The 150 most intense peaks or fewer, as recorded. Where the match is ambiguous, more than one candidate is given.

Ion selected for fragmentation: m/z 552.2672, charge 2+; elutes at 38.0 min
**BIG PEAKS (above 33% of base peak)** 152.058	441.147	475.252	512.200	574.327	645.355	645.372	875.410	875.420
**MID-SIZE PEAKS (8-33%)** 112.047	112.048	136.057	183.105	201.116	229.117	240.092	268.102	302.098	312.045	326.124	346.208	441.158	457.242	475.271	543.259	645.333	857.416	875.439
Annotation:
mz,ion
346.208,y(3)
475.252,y(4)
574.327,y(5)
645.355,y(6)
875.410,y(8)
229.117,b(2)
457.242,y(4)-H2O
441.158,b(4)-H2O
512.200,b(5)-H2O
543.259,precursor-H2O++
302.098,int DDA
Call: EVDDAVEQAK, probability 99%
Modifications: none; Elemental formula: C45H74N12O20; Calculated monoisotopic mass: 1102.5142 Da; Explained intensity: 51%; Bond coverage: 5 of 9; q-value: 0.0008; Protein match: Pyruvate dehydrogenase E1 component subunit alpha (CHLRE_07g337650v5, A0A2K3DKC3); Location: 345-354; Protein's organism: Chlamydomonas reinhardtii; Neutral mass: 1102.520 Da

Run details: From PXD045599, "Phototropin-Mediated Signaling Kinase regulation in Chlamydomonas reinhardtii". The biological source of the sample is Chlamydomonas reinhardtii. Digestion protease: trypsin. Tandem mass spectra were obtained on TripleTOF 5600.